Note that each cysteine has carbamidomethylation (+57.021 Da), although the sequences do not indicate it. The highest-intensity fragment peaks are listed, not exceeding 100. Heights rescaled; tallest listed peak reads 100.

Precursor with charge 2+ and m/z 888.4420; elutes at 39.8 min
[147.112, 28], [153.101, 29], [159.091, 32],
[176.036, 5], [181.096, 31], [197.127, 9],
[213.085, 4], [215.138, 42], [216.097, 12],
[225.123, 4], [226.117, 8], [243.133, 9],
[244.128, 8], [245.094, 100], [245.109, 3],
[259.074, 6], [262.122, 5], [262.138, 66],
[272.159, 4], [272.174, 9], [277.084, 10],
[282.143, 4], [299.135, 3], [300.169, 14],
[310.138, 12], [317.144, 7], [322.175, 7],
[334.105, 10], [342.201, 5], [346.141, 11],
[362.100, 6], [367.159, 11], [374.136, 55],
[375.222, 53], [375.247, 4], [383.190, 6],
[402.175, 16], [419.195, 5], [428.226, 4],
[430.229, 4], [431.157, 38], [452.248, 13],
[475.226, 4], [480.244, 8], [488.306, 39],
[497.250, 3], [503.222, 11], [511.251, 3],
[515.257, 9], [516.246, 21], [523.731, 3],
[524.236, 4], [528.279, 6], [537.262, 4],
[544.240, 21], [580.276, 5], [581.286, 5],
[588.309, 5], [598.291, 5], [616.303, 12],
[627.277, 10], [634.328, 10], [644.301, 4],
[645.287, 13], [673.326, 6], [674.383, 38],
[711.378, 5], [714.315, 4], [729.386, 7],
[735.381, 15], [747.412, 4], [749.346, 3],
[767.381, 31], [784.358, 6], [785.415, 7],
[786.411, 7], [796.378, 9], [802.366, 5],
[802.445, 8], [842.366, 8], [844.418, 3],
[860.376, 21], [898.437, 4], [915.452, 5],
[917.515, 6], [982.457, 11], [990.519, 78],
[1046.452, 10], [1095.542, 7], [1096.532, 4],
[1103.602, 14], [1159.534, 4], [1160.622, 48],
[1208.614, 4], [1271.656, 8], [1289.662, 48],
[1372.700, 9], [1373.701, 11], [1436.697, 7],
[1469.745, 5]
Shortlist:
- ELPM[+15.9949]EGITSQWLLDK	0.99
Modifications: oxidation on M4
Molecular formula: C79H126N18O26S
Precursor error: -6.6 ppm
Share of listed intensity explained: 70%
Bond coverage: 12 of 14
Source protein: UDP-N-acetylmuramate--L-alanine ligase (murC, A5FIY4)
Position in protein: 386-400
Organism: Flavobacterium johnsoniae
Order not shown by the fragments: E1-L2, T8-S9
Marked peaks: y1 = 147.112; y2 = 262.138; y3 = 375.222; y4 = 488.306; y5 = 674.383; y6 = 802.445; y8 = 990.519; y9 = 1103.602; y10 = 1160.622; y11 = 1289.662; y12 = 1436.697; y13^2 = 767.381; b2 = 243.133; y2-H2O = 244.128; y2-NH3 = 245.109; y6-NH3 = 785.415; y11-H2O = 1271.656; y12-CH4SO = 1372.700; y13-CH4SO = 1469.745; y13-CH4SO^2 = 735.381; b2-H2O = 225.123; b3-H2O = 322.175; a2 = 215.138; internal SQ = 216.097; internal PM[+15.9949] = 245.094; internal M[+15.9949]E-H2O = 259.074; internal GIT = 272.159; internal WL-CO = 272.174; internal M[+15.9949]E = 277.084; internal TSQ-H2O = 299.135; internal WL = 300.169; internal TSQ = 317.144; internal M[+15.9949]EG = 334.105; internal LLD = 342.201; internal PM[+15.9949]E = 374.136; internal SQW = 402.175; internal QWL = 428.226; internal ITSQ = 430.229; internal PM[+15.9949]EG = 431.157; internal TSQW = 503.222; internal SQWL = 515.257; internal WLLD = 528.279; internal PM[+15.9949]EGI = 544.240; internal PM[+15.9949]EGIT = 645.287; imm W = 159.091; y12-CH4SO+i = 1373.701

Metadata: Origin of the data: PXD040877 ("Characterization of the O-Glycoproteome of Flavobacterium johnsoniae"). This sample is of Flavobacterium johnsoniae UW101 origin. Sample details: strain: UW101; material: soluble fraction; extract: SDS-PAGE gel bands, trypsin digest. Proteins were cut into peptides with trypsin. Run on Orbitrap Fusion Lumos.